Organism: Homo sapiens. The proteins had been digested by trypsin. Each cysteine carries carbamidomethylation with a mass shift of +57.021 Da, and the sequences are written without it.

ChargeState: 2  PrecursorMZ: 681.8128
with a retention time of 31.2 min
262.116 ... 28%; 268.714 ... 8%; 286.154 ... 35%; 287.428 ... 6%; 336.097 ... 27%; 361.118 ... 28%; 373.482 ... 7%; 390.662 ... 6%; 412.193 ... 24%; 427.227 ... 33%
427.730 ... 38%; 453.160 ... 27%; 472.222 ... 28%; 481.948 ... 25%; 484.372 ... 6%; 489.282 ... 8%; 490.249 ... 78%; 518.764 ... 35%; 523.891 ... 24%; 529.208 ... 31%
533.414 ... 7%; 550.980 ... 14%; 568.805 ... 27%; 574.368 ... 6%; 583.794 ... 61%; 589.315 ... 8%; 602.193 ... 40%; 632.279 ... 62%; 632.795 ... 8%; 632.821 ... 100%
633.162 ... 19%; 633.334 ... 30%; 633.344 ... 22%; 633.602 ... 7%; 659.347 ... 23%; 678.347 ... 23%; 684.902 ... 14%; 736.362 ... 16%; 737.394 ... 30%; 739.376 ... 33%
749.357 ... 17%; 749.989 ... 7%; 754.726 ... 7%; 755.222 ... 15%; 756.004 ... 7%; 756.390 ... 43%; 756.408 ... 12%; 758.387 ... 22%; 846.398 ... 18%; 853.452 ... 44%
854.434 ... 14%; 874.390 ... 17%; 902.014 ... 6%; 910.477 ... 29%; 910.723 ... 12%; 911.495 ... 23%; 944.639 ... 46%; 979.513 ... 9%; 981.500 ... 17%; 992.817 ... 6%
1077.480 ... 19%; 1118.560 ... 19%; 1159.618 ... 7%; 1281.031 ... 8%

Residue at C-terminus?
R = arginine.

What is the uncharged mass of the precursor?
In daltons, 1361.611, from (m/z − 1.00728) × 2.

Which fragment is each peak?
659.347,y6
756.408,y7 +P
853.452,y8 +P
427.227,y8^2
910.477,y9 +G
1077.480,y10 +S[Phospho]
632.279,y11^2 +W
286.154,b2 +VW
453.160,b3 +S[Phospho]
874.390,b8
472.222,y4-17
739.376,y7-17
979.513,y10-98
490.249,y10-98^2
412.193,b4-98
846.398,a8
632.821,precursor-98^2

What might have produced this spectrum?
{"VWS[Phospho]GPPAVGQER": "secure, 99%"}

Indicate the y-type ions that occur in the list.
y6, y7, y8, y9, y10 and y11.